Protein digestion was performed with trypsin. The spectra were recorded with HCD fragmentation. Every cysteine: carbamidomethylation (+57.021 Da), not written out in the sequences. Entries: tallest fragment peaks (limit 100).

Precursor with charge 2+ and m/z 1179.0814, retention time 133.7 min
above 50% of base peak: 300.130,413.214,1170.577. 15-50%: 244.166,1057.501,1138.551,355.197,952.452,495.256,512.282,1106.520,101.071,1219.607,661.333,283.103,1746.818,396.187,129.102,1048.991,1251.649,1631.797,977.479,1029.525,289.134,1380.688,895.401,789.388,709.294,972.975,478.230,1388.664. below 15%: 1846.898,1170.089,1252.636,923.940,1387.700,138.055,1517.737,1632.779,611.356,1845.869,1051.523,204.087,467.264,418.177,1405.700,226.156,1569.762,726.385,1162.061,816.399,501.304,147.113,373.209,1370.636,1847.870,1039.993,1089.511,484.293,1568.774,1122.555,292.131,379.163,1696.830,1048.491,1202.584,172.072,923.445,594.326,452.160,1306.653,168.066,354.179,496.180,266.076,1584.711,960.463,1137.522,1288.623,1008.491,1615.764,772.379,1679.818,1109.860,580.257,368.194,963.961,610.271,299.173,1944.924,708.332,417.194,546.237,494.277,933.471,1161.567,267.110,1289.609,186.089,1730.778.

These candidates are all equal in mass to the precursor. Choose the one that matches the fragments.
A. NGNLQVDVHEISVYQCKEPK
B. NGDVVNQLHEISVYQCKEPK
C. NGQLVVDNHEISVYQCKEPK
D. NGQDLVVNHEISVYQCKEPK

(C)
Matches (b and y ions) = 21 for A, 21 for B, 34 for C and 26 for D.

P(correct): 0.99
Peak assignments: 101.071 -> imm Q; 129.102 -> y1-H2O; 147.113 -> y1; 172.072 -> b2; 186.089 -> internal-GQ; 226.156 -> y2-H2O; 244.166 -> y2; 267.110 -> internal-HE; 283.103 -> b3-NH3; 289.134 -> internal-CK; 292.131 -> internal-YQ; 299.173 -> internal-GQL; 300.130 -> b3; 355.197 -> y3-H2O; 373.209 -> y3; 396.187 -> b4-NH3; 413.214 -> b4; 417.194 -> internal-QCK; 418.177 -> internal-CKE; 452.160 -> internal-YQC; 478.230 -> internal-SVYQ; 494.277 -> b5-H2O; 495.256 -> b5-NH3; 496.180 -> internal-DNHE; 501.304 -> y4; 512.282 -> b5; 546.237 -> internal-QCKE; 580.257 -> internal-YQCK; 594.326 -> b6-NH3; 611.356 -> b6; 661.333 -> y5; 726.385 -> b7; 772.379 -> y6-NH3; 789.388 -> y6; 816.399 -> y13++; 923.445 -> y15++; 923.940 -> y15++ M+1; 952.452 -> y7; 960.463 -> b9-NH3; 963.961 -> y16-H2O++; 972.975 -> y16++; 977.479 -> b9; 1029.525 -> y17++; 1048.491 -> b18-H2O++; 1048.991 -> b18-NH3++; 1051.523 -> y8; 1057.501 -> b18++; 1089.511 -> b10-NH3; 1106.520 -> b10; 1138.551 -> y9; 1170.089 -> precursor-H2O++; 1170.577 -> precursor-NH3++; 1202.584 -> b11-NH3; 1219.607 -> b11; 1251.649 -> y10; 1288.623 -> b12-H2O; 1289.609 -> b12-NH3; 1306.653 -> b12; 1380.688 -> y11; 1387.700 -> b13-H2O; 1388.664 -> b13-NH3; 1405.700 -> b13; 1517.737 -> y12; 1568.774 -> b14; 1631.797 -> y13; 1679.818 -> b15-NH3; 1696.830 -> b15; 1746.818 -> y14; 1845.869 -> y15; 1944.924 -> y16